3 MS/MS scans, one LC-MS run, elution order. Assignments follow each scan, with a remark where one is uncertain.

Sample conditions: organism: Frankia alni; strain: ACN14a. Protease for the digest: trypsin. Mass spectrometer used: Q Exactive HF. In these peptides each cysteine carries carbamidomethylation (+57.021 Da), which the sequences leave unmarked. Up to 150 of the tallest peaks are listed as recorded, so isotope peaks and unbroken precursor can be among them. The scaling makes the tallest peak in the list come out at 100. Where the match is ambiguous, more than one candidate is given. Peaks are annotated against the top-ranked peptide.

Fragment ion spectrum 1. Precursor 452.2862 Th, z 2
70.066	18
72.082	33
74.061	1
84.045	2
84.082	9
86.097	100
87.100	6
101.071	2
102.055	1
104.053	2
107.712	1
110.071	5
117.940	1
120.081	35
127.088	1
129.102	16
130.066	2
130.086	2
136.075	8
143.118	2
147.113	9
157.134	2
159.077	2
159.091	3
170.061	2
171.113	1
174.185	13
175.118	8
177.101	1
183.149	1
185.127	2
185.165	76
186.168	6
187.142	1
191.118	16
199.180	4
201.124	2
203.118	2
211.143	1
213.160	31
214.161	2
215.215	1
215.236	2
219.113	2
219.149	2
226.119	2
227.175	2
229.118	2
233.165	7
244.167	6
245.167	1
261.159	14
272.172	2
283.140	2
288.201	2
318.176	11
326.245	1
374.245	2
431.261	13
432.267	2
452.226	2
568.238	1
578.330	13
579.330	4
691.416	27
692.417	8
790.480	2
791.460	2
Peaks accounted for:
72.082	imm(V)
84.082	imm(K-NH3)
86.097	imm(L/I)
87.100	imm(L/I) isotope
120.081	imm(F)
129.102	y1-H2O
130.086	y1-NH3
143.118	internal-LG-CO
147.113	y1
171.113	internal-LG
185.165	a2
186.168	a2 isotope
213.160	b2
214.161	b2 isotope
261.159	y2
318.176	y3
326.245	b3
374.245	internal-LFL
431.261	y4
432.267	y4 isotope
578.330	y5
579.330	y5 isotope
691.416	y6
692.417	y6 isotope
790.480	y7
What it could be:
1. LVLFLGNK (0.95)
Calculated mass: 902.5589 Da
Neutral mass: 902.558 Da

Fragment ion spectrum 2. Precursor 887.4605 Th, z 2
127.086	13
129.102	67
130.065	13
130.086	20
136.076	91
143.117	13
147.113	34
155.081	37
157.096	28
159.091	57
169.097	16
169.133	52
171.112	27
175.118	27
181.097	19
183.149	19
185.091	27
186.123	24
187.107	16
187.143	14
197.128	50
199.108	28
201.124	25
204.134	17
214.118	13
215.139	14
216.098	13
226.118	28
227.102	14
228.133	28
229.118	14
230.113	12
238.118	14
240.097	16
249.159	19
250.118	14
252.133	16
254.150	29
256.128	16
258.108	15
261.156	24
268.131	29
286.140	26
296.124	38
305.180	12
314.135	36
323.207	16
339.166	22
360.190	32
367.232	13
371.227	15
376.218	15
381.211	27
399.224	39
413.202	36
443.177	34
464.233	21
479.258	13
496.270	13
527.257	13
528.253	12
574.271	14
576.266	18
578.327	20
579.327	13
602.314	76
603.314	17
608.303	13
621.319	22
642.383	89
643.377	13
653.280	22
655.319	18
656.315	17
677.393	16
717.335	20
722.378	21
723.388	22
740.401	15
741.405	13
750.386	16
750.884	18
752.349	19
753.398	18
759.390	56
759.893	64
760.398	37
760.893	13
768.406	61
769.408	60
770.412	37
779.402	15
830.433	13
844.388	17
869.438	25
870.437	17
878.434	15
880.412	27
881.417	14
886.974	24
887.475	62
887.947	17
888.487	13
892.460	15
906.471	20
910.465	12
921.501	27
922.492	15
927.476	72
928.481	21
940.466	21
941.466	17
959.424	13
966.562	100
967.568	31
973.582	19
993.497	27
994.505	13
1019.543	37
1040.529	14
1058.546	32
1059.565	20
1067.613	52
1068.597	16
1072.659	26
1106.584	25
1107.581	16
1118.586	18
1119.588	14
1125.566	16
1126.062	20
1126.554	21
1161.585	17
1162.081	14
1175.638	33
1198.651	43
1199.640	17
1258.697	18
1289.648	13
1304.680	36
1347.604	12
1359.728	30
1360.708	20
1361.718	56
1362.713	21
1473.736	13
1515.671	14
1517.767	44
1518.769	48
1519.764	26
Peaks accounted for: no assignments
What it could be: none found
Neutral mass: 1772.906 Da

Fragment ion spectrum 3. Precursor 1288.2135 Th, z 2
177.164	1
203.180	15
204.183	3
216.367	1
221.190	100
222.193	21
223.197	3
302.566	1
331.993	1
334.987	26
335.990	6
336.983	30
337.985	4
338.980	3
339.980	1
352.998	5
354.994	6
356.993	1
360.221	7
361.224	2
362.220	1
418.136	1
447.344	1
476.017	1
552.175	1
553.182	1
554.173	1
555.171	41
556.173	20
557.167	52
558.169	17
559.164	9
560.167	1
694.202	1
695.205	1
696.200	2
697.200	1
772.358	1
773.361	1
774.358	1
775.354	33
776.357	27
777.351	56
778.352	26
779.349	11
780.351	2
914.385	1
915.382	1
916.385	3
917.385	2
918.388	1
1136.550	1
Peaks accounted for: no assignments
What it could be: unknown
Neutral mass: 2574.412 Da